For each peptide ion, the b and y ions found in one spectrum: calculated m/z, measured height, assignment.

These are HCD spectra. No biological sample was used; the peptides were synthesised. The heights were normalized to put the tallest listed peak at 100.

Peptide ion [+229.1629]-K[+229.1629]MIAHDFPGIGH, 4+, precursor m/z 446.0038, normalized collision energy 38
156.077 45 y1
213.098 32 y2
240.632 8 y5^2+
294.218 5 b1^2+
326.182 5 y3
347.221 8 b5^3+
359.738 19 b2^2+
383.204 11 y4
385.563 27 b6^3+
416.280 49 b3^2+
434.586 2 b7^3+
451.799 100 b4^2+
480.257 17 y5
520.328 7 b5^2+
577.841 33 b6^2+
587.428 2 b1
627.325 1 y6
651.376 3 b7^2+
718.469 2 b2
831.553 2 b3
902.590 3 b4

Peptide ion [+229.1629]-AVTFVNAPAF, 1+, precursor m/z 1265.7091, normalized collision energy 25
301.207 3 b1
334.176 4 y3
400.276 10 b2
405.213 1 y4
501.323 11 b3
648.392 22 b4
747.460 39 b5
861.503 41 b6
932.540 100 b7
1029.593 1 b8
1100.630 8 b9

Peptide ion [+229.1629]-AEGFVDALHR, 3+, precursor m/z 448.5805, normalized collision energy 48
156.593 5 y2^2+
175.119 55 y1
213.135 2 y3^2+
301.207 38 b1
312.178 21 y2
425.262 10 y3
430.250 79 b2
487.271 100 b3
496.299 24 y4
611.326 16 y5
634.340 18 b4
710.394 1 y6
848.435 4 b6

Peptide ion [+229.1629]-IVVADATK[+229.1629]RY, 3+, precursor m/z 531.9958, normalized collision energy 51
182.081 5 y1
338.182 9 y2
343.254 100 b1
348.224 1 y3^2+
434.266 15 y5^2+
442.323 77 b2
541.391 31 b3
576.832 1 y8^2+
612.428 9 b4
626.367 1 y9^2+
727.455 20 b5
798.492 3 b6
867.525 6 y5
982.552 1 y6
1053.589 2 y7
1152.657 1 y8

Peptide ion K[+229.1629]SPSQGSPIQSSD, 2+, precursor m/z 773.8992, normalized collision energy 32
221.077 11 y2
436.167 18 y4
445.297 33 b2
451.251 12 b7^2+
499.777 11 b8^2+
556.319 11 b9^2+
620.348 10 b10^2+
629.382 11 b4
646.304 33 y6
663.864 7 b11^2+
757.441 25 b5
814.462 13 b6
901.494 100 b7
1102.501 5 y11
1111.631 34 b9
1239.689 7 b10

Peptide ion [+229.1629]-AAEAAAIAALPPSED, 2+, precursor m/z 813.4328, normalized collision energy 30
350.119 1 y3
447.172 11 y4
501.287 2 b3
544.225 100 y5
572.324 2 b4
643.361 6 b5
657.309 2 y6
714.398 18 b6
827.482 15 b7
898.520 16 b8
969.557 40 b9
1082.641 17 b10

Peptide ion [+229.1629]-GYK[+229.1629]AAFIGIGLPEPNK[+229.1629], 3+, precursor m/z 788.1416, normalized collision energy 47
287.192 14 b1
294.189 7 y3^2+
376.276 59 y1
404.260 14 b3^2+
439.779 43 b4^2+
450.255 13 b2
475.297 100 b5^2+
490.319 36 y2
548.831 72 y8^2+
587.371 99 y3
605.373 18 b7^2+
633.884 34 y10^2+
690.426 2 b9^2+
716.414 6 y4
718.937 2 b10^2+
807.513 14 b3
813.467 12 y5
878.550 13 b4
949.587 14 b5
1096.656 9 y8
1209.740 2 b7
1266.761 4 y10

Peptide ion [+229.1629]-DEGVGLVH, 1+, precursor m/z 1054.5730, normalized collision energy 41
156.077 31 y1
255.145 9 y2
345.197 34 b1
425.251 2 y4
474.240 35 b2
531.261 53 b3
630.330 37 b4
687.351 100 b5
800.435 22 b6
899.504 2 b7

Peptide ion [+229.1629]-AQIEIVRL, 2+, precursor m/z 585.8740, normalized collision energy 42
132.102 3 y1
288.203 9 y2
301.207 25 b1
387.271 18 y3
429.266 54 b2
500.355 16 y4
520.327 5 b7^2+
542.350 38 b3
629.398 11 y5
671.393 100 b4
742.482 6 y6
784.477 35 b5
870.541 7 y7
883.545 12 b6

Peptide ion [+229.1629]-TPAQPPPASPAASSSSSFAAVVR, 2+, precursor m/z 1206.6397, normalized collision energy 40
175.119 31 y1
331.218 100 b1
444.293 5 y4
499.308 54 b3
515.330 12 y5
627.366 82 b4
668.846 7 y14^2+
724.419 4 b5
749.430 8 y7
836.462 12 y8
844.934 27 y18^2+
893.460 10 y19^2+
923.495 9 y9
1010.527 12 y10
1076.594 7 b9
1097.559 20 y11
1168.596 16 y12
1336.686 60 y14
1423.718 19 y15
1494.755 11 y16
1591.807 29 y17
1688.860 34 y18
1785.913 51 y19

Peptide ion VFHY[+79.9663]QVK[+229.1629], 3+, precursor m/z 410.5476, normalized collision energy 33
238.176 1 y2^2+
376.276 100 y1
378.149 2 b5^2+
384.203 13 b3
475.344 30 y2
492.249 37 y5^2+
565.784 39 y6^2+
603.403 12 y3
627.233 9 b4
755.291 12 b5
846.432 24 y4

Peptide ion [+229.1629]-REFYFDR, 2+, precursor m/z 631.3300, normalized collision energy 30
175.119 100 y1
290.146 2 y2
386.271 7 b1
437.214 1 y3
486.761 1 b5^2+
515.314 3 b2
544.274 23 b6^2+
747.346 6 y5
825.446 1 b4
876.389 9 y6
972.514 2 b5
1087.541 95 b6

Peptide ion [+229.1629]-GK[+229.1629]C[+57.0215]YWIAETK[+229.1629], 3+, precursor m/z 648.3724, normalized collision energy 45
287.192 21 b1
322.728 15 b2^2+
376.276 79 y1
402.744 62 b3^2+
477.323 90 y2
484.275 88 b4^2+
577.315 63 b5^2+
606.366 45 y3
633.857 21 b6^2+
644.450 17 b2
669.376 12 b7^2+
677.403 100 y4
733.897 4 b8^2+
784.421 29 b9^2+
790.487 35 y5
804.480 19 b3
967.544 41 b4
976.567 13 y6
1139.630 5 y7
1153.623 17 b5
1266.707 5 b6
1299.661 2 y8
1337.744 1 b7